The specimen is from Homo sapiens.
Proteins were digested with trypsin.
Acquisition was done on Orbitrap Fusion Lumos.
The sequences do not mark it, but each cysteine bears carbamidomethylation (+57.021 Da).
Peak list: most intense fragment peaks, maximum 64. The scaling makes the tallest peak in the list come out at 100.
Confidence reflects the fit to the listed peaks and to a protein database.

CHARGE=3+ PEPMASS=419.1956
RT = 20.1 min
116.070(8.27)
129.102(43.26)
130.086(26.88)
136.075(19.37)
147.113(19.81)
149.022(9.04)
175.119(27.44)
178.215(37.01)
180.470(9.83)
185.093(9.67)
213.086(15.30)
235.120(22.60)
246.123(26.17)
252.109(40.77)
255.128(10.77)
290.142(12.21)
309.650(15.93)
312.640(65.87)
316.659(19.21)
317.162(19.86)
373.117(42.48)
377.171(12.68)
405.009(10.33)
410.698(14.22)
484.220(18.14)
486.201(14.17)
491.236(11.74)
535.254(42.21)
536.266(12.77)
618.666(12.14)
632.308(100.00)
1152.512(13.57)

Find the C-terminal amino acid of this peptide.
K, that is, lysine.

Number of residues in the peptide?
10 amino acid residues.

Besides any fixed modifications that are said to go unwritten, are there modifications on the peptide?
None to report.

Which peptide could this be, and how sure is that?
#1 HNKEDPDCIK (confidence 99%)

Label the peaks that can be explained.
129.102 y1-H2O
130.086 y1-NH3
147.113 y1
185.093 internal-DP-CO
213.086 internal-DP
246.123 b4-H2O++
252.109 b2
255.128 b4++
312.640 b5++
316.659 y5++
373.117 internal-PDC
486.201 internal-PDCI
491.236 b4-H2O
535.254 y4
632.308 y5